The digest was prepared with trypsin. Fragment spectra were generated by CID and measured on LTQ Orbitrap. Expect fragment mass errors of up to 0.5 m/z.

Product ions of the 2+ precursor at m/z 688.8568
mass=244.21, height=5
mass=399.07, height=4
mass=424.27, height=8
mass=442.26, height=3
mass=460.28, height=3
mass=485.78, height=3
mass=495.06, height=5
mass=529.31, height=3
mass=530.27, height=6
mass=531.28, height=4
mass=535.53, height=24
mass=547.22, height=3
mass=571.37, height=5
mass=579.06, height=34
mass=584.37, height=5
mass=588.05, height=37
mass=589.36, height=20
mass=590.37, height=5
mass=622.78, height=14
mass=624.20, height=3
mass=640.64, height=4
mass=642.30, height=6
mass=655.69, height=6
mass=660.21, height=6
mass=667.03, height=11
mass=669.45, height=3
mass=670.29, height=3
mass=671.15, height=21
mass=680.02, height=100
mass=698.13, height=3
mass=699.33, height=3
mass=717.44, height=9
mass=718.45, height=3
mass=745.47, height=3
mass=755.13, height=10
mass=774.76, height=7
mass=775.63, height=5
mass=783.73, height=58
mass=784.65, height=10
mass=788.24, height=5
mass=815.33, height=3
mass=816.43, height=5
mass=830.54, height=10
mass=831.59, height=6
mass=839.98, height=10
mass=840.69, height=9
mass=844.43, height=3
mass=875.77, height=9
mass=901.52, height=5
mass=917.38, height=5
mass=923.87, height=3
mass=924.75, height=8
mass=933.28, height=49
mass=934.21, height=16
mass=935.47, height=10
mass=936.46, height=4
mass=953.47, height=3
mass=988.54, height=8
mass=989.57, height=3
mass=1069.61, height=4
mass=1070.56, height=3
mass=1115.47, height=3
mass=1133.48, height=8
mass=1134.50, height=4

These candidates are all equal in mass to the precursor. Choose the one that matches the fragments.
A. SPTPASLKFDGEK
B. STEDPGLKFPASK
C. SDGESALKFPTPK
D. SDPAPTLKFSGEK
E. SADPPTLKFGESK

C, peptide SDGESALKFPTPK. How many b and y ions does each candidate match? 1 for A, 2 for B, 14 for C, 1 for D and 0 for E.

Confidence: 0.99
Peaks accounted for: 680.02: precursor-H2O^2+ | 588.05: y11^2+ | 579.06: y11-H2O^2+ | 589.36: y5 | 935.47: b9 | 830.54: y7 | 717.44: y6 | 1133.48: b11 | 988.54: y9 | 424.27: y4-H2O | 660.21: b7 | 642.30: b7-H2O | 831.59: y7 isotope | 571.37: y5-H2O | 788.24: b8 | 917.38: b9-H2O | 590.37: y5 isotope | 244.21: y2 | 901.52: y8 | 1134.50: b11 isotope | 936.46: b9 isotope | 1115.47: b11-H2O | 989.57: y9 isotope | 718.45: y6 isotope | 442.26: y4 | 547.22: b6